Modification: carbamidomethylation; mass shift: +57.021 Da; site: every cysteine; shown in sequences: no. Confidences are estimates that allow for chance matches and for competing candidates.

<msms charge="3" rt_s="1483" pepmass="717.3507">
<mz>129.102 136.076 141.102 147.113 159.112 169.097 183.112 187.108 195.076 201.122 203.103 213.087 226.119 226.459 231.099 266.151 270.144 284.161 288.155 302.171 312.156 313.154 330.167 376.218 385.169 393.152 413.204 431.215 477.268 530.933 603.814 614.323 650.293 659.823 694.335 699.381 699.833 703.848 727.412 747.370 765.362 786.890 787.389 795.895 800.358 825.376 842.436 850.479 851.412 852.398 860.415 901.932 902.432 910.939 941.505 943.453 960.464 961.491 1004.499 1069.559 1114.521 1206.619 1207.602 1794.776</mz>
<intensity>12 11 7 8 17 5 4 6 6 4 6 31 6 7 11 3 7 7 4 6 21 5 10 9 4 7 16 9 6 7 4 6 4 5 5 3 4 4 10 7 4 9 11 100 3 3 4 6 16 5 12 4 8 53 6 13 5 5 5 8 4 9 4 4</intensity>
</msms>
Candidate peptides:
- (ac)-TSVTEPSAEHQVDIHTTAGK, probability 0.99
Mass error: +0.7 ppm | Explained intensity: 74% | Bond coverage: 15 of 19 | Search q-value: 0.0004 | Observed mass: 2149.030 Da
What each peak is: y_15++ = 795.895; y_17++ = 910.939; b_2-H2O = 213.087; b_3-H2O = 312.156; y_16-H2O++ = 851.412; b_4-H2O = 413.204; y_16++ = 860.415; y_1-H2O = 129.102; y_15-NH3++ = 787.389; b_2 = 231.099; b_3 = 330.167; y_7 = 727.412; y_15-H2O++ = 786.890; y_11 = 1206.619; y_4 = 376.218; b_4 = 431.215; y_17-NH3++ = 902.432; y_1 = 147.113; y_10 = 1069.559; y_14++ = 747.370; int. SVT-H2O = 270.144; y_5 = 477.268; a_3 = 302.171; a_2 = 203.103; y_2-NH3 = 187.108; y_9 = 941.505; y_6 = 614.323; y_18++ = 960.464; y_12-NH3++ = 659.823; y_11++ = 603.814; y_17-H2O++ = 901.932; int. PSAEHQ = 650.293; int. VT = 201.122; y_8 = 842.436; int. SVT = 288.155; y_13++ = 703.848; int. VT-H2O = 183.112; int. EPSA = 385.169

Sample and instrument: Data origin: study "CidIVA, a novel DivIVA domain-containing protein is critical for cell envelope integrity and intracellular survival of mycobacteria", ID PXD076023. Digestion enzyme: trypsin. Mass spectrometer: orbitrap. Fragmentation method: HCD.